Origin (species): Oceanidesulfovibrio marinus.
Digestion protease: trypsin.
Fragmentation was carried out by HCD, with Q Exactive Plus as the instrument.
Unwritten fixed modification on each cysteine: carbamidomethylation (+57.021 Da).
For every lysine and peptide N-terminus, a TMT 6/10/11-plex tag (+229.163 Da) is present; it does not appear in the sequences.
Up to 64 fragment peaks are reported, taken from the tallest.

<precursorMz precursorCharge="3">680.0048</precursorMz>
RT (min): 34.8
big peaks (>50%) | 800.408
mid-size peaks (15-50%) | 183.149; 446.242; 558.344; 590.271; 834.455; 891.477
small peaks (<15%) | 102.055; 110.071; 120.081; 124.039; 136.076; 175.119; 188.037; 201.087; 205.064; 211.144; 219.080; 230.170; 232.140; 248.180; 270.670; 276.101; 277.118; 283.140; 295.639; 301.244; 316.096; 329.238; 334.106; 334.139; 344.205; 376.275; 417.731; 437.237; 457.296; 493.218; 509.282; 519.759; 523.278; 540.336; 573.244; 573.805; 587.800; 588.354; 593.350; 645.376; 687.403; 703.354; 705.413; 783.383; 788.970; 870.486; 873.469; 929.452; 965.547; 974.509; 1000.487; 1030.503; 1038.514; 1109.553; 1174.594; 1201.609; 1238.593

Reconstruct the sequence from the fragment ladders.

Since the precursor at m/z 680.0048 has charge 3+, its neutral mass is 2036.993 Da.

y-ion series, C-terminus onward, starting at 19.018 (water plus a proton):
y1 175.119: +156.101 = R
y? 493.218: +318.099 = a gap of unknown composition
y? 590.271: +97.053 = P
y? 703.354: +113.083 = L/I
y? 800.408: +97.054 = P
y? 929.452: +129.044 = E
y? 1000.487: +71.035 = A
Delta mass, final y ion to intact peptide (MH+): 1037.51 = a gap of unknown composition

In the b series, reading runs from the N-terminus and begins at a proton (1.007):
b2 457.296: +456.289 = a gap that fits A + R, or L/I + N, or Q + V, after taking off the terminal +229.16 (order open)
b3 558.344: +101.048 = T
b4 705.413: +147.069 = F
b5 834.455: +129.042 = E
b6 891.477: +57.022 = G
b7 1038.514: +147.037 = M(+15.99)
b8 1109.553: +71.039 = A
b9 1238.593: +129.040 = E

The steps fix [gap 456.289]TFEGM[+15.9949]AEPLP[gap 318.099]R, where a mass stands for residues that they leave open. Each L may be isoleucine.

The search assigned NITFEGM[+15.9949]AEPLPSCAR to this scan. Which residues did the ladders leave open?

[+229.1629]-NI accounts for the 456.289 gap (calc. 456.290).
SC[+57.0215]A accounts for the 318.099 gap (calc. 318.100).
Calculated mass 2036.986 Da; observed 2036.993 Da.

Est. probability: 0.99
Interpreted peaks: 175.119 -> y1 +R, 493.218 -> y4 +SCA, 590.271 -> y5 +P, 295.639 -> y5 2+, 703.354 -> y6 +L, 800.408 -> y7 +P, 929.452 -> y8 +E, 1000.487 -> y9 +A, 457.296 -> b2 +NI, 558.344 -> b3 +T, 705.413 -> b4 +F, 834.455 -> b5 +E, 891.477 -> b6 +G, 1038.514 -> b7 +M[+15.9949], 1109.553 -> b8 +A, 1238.593 -> b9 +E, 573.244 -> y5-NH3, 783.383 -> y7-NH3, 540.336 -> b3-H2O, 687.403 -> b4-H2O, 873.469 -> b6-H2O, 974.509 -> b7-CH4SO, 1174.594 -> b9-CH4SO, 183.149 -> internal PL-CO, 201.087 -> internal AE, 205.064 -> internal GM[+15.9949], 211.144 -> internal PL, 219.080 -> internal M[+15.9949]A, 276.101 -> internal GM[+15.9949]A, 277.118 -> internal FE, 316.096 -> internal EGM[+15.9949]-H2O, 334.106 -> internal EGM[+15.9949], 334.139 -> internal FEG, 437.237 -> internal EPLP, 102.055 -> immonium E, 120.081 -> immonium F, 230.170 -> tag ion